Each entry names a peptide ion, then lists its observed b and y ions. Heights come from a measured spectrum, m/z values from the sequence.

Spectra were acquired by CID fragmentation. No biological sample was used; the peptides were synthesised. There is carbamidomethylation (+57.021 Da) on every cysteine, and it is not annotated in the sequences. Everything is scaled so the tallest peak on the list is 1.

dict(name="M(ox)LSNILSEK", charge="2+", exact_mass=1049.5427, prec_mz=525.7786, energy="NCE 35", mz=[261.127,276.155,348.159,352.203,363.187,395.719,452.261,462.202,476.271,575.286,589.356,688.370,703.398,775.402,790.430,903.515,904.444], i=[0.231,0.029,0.047,0.001,0.342,0.015,0.014,0.049,0.226,0.106,0.059,0.138,0.199,0.017,1.000,0.056,0.038], label=["b2","y2","b3","y6(2+)","y3","y7(2+)","y8(2+)","b4","y4","b5","y5","b6","y6","b7","y7","y8","b8"])

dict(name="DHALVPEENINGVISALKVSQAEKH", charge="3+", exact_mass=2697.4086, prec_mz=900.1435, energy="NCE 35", mz=[253.093,268.645,284.172,317.171,324.130,350.175,381.693,399.709,413.214,437.214,446.214,463.756,484.251,503.235,520.298,536.283,612.310,616.799,633.336,645.310,655.875,694.844,699.342,705.409,751.386,762.378,794.902,798.410,830.420,847.483,891.421,904.505,926.505,951.010,969.026,1000.544,1005.464,1033.547,1039.589,1082.074,1108.089,1110.627,1118.548,1131.608,1143.608,1188.150,1197.659,1208.129,1223.669,1232.591,1272.177,1289.612,1310.743,1388.680,1409.811,1466.833,1501.765,1580.875,1588.797,1659.834,1693.960,1772.918,1808.002,1901.013,1937.045,2000.081], i=[0.019,0.001,0.004,0.001,0.102,0.012,0.001,0.001,0.002,0.192,0.001,0.001,0.005,0.001,0.003,0.386,0.004,0.001,0.004,0.009,0.004,0.007,0.022,0.002,0.004,0.005,0.002,0.017,0.003,0.010,0.001,0.018,0.017,0.003,0.018,0.008,0.142,0.013,0.011,1.000,0.006,0.015,0.005,0.230,0.006,0.250,0.021,0.049,0.266,0.003,0.155,0.002,0.016,0.005,0.002,0.008,0.005,0.005,0.001,0.001,0.001,0.003,0.001,0.001,0.001,0.001], label=["b2","b5(2+)","y2","b6(2+)","b3","y6(2+)","b7(2+)","y7(2+)","y3","b4","b8(2+)","y8(2+)","y4","b9(2+)","y9(2+)","b5","y5","b11(2+)","b6","b12(2+)","y12(2+)","b13(2+)","y6","y13(2+)","b14(2+)","b7","b15(2+)","y7","b16(2+)","y16(2+)","b8","y17(2+)","y8","b18(2+)","y18(2+)","b19(2+)","b9","y19(2+)","y9","y20(2+)","b21(2+)","y10","b10","y21(2+)","b22(2+)","y22(2+)","y11","b23(2+)","y23(2+)","b11","b24(2+)","b12","y12","b13","y13","y14","b14","y15","b15","b16","y16","b17","y17","b18","y18","b19"])

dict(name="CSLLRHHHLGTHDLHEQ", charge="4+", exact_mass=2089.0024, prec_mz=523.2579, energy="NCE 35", mz=[147.076,207.093,248.070,256.471,260.121,276.119,302.157,321.148,350.505,361.154,384.203,385.538,389.678,396.191,404.545,413.178,438.228,440.201,441.878,452.732,468.712,483.914,487.564,521.262,522.257,539.598,559.951,577.292,577.804,593.784,605.638,606.314,614.987,630.339,641.289,648.652,656.838,662.313,725.368,730.843,767.398,778.348,782.881,808.893,839.423,865.435,904.457,907.953,921.977,936.417,965.493,1049.501,1154.600,1186.560,1211.621], i=[0.005,0.006,0.033,0.011,0.027,0.171,0.018,0.013,0.007,0.075,0.062,0.047,0.141,0.160,0.063,0.174,0.081,0.084,0.477,0.263,0.232,0.364,0.236,0.003,0.005,0.070,0.058,0.274,0.274,0.274,0.472,0.342,0.333,0.038,0.299,1.000,0.062,0.150,0.083,0.045,0.194,0.029,0.257,0.019,0.306,0.011,0.084,0.033,0.021,0.033,0.005,0.015,0.001,0.004,0.004], label=["y1","y3(2+)","b2","b6(3+)","y6(3+)","y2","b7(3+)","y5(2+)","y9(3+)","b3","b6(2+)","b9(3+)","y6(2+)","y10(3+)","b10(3+)","y3","b11(3+)","y7(2+)","y11(3+)","b7(2+)","y8(2+)","b12(3+)","y12(3+)","b8(2+)","b13(3+)","y13(3+)","b14(3+)","y14(3+)","b9(2+)","y10(2+)","b15(3+)","b10(2+)","y15(3+)","b5","y5","b16(3+)","b11(2+)","y11(2+)","b12(2+)","y12(2+)","b6","y6","b13(2+)","y13(2+)","b14(2+)","y14(2+)","b7","b15(2+)","y15(2+)","y8","y16(2+)","y9","b9","y10","b10"])

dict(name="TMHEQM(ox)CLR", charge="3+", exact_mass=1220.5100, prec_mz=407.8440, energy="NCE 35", mz=[175.119,224.620,233.095,250.102,288.203,298.138,314.131,362.167,370.154,387.649,426.689,448.234,467.664,495.218,499.197,524.206,560.738,595.269,627.255,723.328,774.291,852.370,934.322], i=[0.112,0.031,0.099,0.015,0.255,0.179,0.114,0.096,0.302,1.000,0.033,0.858,0.062,0.952,0.083,0.049,0.741,0.234,0.134,0.007,0.020,0.011,0.012], label=["y1","y3(2+)","b2","b4(2+)","y2","y4(2+)","b5(2+)","y5(2+)","b3","b6(2+)","y6(2+)","y3","b7(2+)","y7(2+)","b4","b8(2+)","y8(2+)","y4","b5","y5","b6","y6","b7"])

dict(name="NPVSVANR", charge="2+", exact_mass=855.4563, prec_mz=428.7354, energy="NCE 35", mz=[175.119,212.103,230.137,273.653,289.162,311.171,323.188,360.199,371.714,398.203,459.267,497.272,546.299,568.309,645.368,682.352,742.421], i=[0.021,0.201,0.003,0.005,0.154,0.408,0.146,0.458,0.515,0.154,0.283,0.029,1.000,0.045,0.267,0.010,0.008], label=["y1","b2","y4(2+)","y5(2+)","y2","b3","y6(2+)","y3","y7(2+)","b4","y4","b5","y5","b6","y6","b7","y7"])

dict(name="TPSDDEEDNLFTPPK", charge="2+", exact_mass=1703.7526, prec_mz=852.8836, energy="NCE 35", mz=[244.166,286.140,341.218,401.167,442.266,466.248,516.194,589.334,595.290,645.236,702.419,710.317,753.833,774.279,802.360,816.461,889.306,931.488,1003.349,1060.531,1116.433,1189.573,1263.501,1304.600,1364.549,1419.627,1461.602,1506.659,1603.712], i=[0.043,0.011,1.000,0.077,0.263,0.002,0.131,0.104,0.002,0.105,0.096,0.008,0.050,0.095,0.530,0.417,0.240,0.268,0.034,0.336,0.074,0.244,0.128,0.225,0.295,0.139,0.012,0.240,0.005], label=["y2","b3","y3","b4","y4","y8(2+)","b5","y5","y10(2+)","b6","y6","y12(2+)","y13(2+)","b7","y14(2+)","y7","b8","y8","b9","y9","b10","y10","b11","y11","b12","y12","b13","y13","y14"])

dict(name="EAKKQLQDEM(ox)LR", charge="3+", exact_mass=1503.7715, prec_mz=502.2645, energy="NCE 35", mz=[165.095,175.119,201.087,229.142,282.644,288.203,293.171,329.182,340.158,349.713,413.743,460.729,524.758,564.281,585.336,588.806,609.295,652.853,665.837,679.308,688.372,698.420,807.367,826.478,920.451,941.505,1048.509,1070.548], i=[0.001,0.062,0.009,0.005,0.018,0.112,0.007,0.006,0.086,0.074,0.057,0.115,0.023,0.600,0.014,0.549,0.016,0.144,0.050,1.000,0.009,0.011,0.198,0.014,0.027,0.001,0.007,0.001], label=["b3(2+)","y1","b2","b4(2+)","y4(2+)","y2","b5(2+)","b3","y5(2+)","b6(2+)","b7(2+)","y7(2+)","y8(2+)","y4","b5","y9(2+)","b10(2+)","y10(2+)","b11(2+)","y5","y11(2+)","b6","y6","b7","y7","b8","y8","b9"])